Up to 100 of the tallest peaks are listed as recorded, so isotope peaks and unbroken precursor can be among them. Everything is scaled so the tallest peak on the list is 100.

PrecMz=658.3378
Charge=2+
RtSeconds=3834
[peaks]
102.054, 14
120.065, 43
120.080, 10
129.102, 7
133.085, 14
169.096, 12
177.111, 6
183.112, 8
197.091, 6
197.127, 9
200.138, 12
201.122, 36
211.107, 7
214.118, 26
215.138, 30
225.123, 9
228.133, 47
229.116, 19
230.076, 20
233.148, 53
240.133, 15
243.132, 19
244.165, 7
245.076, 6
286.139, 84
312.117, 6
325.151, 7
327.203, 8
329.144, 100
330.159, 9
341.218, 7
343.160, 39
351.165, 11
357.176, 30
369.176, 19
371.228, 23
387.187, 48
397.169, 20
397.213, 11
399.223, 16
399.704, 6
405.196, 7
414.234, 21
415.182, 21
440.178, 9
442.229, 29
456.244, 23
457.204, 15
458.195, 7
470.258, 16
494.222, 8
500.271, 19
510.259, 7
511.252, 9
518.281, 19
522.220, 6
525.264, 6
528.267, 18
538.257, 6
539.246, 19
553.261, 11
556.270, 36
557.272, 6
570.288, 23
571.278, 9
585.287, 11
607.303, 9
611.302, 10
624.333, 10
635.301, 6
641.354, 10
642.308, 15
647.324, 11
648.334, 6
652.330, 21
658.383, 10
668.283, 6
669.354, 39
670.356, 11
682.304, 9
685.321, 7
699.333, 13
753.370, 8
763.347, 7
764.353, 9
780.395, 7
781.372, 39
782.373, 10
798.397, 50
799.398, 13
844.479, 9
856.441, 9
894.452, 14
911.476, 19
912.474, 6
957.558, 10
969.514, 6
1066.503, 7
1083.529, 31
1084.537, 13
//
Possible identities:
  VNDINLEIGDLT: firm
Mods: none
Molecular formula: C56H94N14O22
Theoretical neutral mass: 1314.6667 Da
Error: -4.3 ppm
Matched intensity: 70%
Backbone bonds with an ion: 9 of 11
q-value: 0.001
Neutral mass: 1314.661 Da
Fragment matches: 120.065 = y1 | 233.148 = y2 | 405.196 = y4 | 518.281 = y5 | 647.324 = y6 | 214.118 = b2 | 329.144 = b3 | 442.229 = b4 | 556.270 = b5 | 669.354 = b6 | 798.397 = b7 | 911.476 = b8 | 1083.529 = b10 | 102.054 = y1-18 | 215.138 = y2-18 | 387.187 = y4-18 | 500.271 = y5-18 | 856.441 = y8-18 | 969.514 = y9-18 | 197.091 = b2-17 | 312.117 = b3-17 | 538.257 = b5-18 | 539.246 = b5-17 | 652.330 = b6-17 | 781.372 = b7-17 | 894.452 = b8-17 | 1066.503 = b10-17 | 414.234 = a4 | 200.138 = int(IN-28) | 201.122 = int(DI-28) | 225.123 = int(LE-18) | 228.133 = int(IN) | 229.116 = int(DI) | 230.076 = int(ND) | 243.132 = int(LE) | 286.139 = int(IGD) | 341.218 = int(INL) | 343.160 = int(NDI) | 357.176 = int(NLE) | 399.223 = int(IGDL) | 415.182 = int(EIGD) | 456.244 = int(DINL) | 457.204 = int(NDIN) | 470.258 = int(INLE) | 557.272 = b5+i | 670.356 = b6+i | 782.373 = b7-17+i | 799.398 = b7+i | 912.474 = b8+i | 1084.537 = b10+i

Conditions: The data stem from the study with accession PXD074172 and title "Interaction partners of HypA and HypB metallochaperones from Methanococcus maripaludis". Sample: Methanococcus maripaludis. The digest was prepared with trypsin. For these measurements the instrument was Orbitrap Fusion Lumos.